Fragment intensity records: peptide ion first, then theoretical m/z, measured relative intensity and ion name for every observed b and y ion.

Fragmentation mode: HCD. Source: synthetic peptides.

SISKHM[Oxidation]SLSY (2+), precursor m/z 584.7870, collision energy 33
182.081	70	y1
201.123	68	b2
269.113	100	y2
288.155	9	b3
350.676	12	b6²⁺
382.197	3	y3
394.192	32	b7²⁺
450.734	19	b8²⁺
469.229	2	y4
484.729	23	y8²⁺
494.250	24	b9²⁺
541.271	6	y9²⁺
616.265	4	y5
700.345	70	b6
753.324	17	y6
787.377	51	b7
881.419	9	y7
900.461	32	b8
968.451	64	y8
987.493	11	b9

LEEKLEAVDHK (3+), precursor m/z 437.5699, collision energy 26
147.113	10	y1
243.134	43	b2
249.637	4	y4²⁺
284.172	62	y2
285.156	6	y5²⁺
349.677	1	y6²⁺
371.703	4	b6²⁺
372.177	3	b3
399.199	16	y3
406.219	2	y7²⁺
407.221	3	b7²⁺
470.267	15	y8²⁺
498.267	13	y4
500.271	10	b4
514.269	5	b9²⁺
534.788	85	y9²⁺
569.304	27	y5
582.798	3	b10²⁺
599.309	100	y10²⁺
613.356	3	b5
698.347	15	y6
742.398	5	b6
811.431	18	y7
813.435	8	b7
939.526	2	y8
1027.531	2	b9

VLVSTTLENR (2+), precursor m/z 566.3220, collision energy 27
175.119	2	y1
213.160	100	b2
289.162	6	y2
312.228	15	b3
367.196	2	y6²⁺
399.260	4	b4
418.204	8	y3
460.246	6	y8²⁺
516.788	2	y9²⁺
531.289	12	y4
632.336	21	y5
733.384	26	y6
820.416	98	y7
919.484	98	y8
1032.568	6	y9

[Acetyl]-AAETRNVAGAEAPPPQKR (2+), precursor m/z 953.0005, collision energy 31
175.119	62	y1
185.092	3	b2
303.214	6	y2
314.135	6	b3
415.182	3	b4
492.249	3	b10²⁺
528.325	5	y4
561.307	2	y11²⁺
571.283	10	b5
592.289	2	b12²⁺
625.378	7	y5
685.326	4	b6
722.431	41	y6
745.913	3	y14²⁺
784.395	5	b7
793.468	44	y7
796.437	100	y15²⁺
855.432	8	b8
896.477	2	y17²⁺
912.453	4	b9
922.510	8	y8
983.490	4	b10
993.548	4	y9
1050.569	14	y10
1112.533	43	b11
1121.606	15	y11
1183.570	36	b12
1220.675	6	y12
1280.623	5	b13
1334.718	9	y13
1602.787	4	b16
1730.882	13	b17

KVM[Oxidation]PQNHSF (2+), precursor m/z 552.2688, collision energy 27
166.086	7	y1
228.171	10	b2
253.118	25	y2
375.206	34	b3
390.177	13	y3
426.213	66	b7²⁺
438.687	10	y7²⁺
469.729	100	b8²⁺
488.221	2	y8²⁺
504.220	7	y4
600.317	4	b5
714.360	27	b6
729.331	79	y6
851.419	20	b7
876.367	29	y7
975.435	22	y8

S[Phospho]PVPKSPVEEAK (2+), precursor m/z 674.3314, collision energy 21
147.113	5	y1
218.150	13	y2
265.058	3	b2
347.193	3	y3
364.127	41	b3
444.245	1	y8²⁺
492.772	20	y9²⁺
542.306	30	y10²⁺
565.760	3	b10²⁺
589.275	1	b5
590.832	100	y11²⁺
601.279	3	b11²⁺
672.356	3	y6
676.307	2	b6
759.388	4	y7
984.536	41	y9
1001.470	2	b9
1130.513	6	b10
1201.550	2	b11

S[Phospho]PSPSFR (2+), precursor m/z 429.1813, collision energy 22
175.119	4	y1
253.640	16	y4²⁺
265.058	28	b2
297.156	6	y5²⁺
322.187	2	y2
345.682	18	y6²⁺
352.090	13	b3
409.219	6	y3
506.272	100	y4
593.304	22	y5
690.357	6	y6

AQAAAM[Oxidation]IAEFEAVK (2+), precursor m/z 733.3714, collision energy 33
147.113	14	y1
200.103	100	b2
246.181	8	y2
271.140	71	b3
317.218	15	y3
342.177	15	b4
397.208	1	y7²⁺
413.214	5	b5
446.261	13	y4
527.268	2	y9²⁺
560.250	5	b6
593.329	18	y5
673.334	3	b7
722.372	13	y6
744.371	4	b8
793.409	36	y7
906.493	24	y8
1053.529	11	y9
1124.566	13	y10
1195.603	10	y11
1266.640	13	y12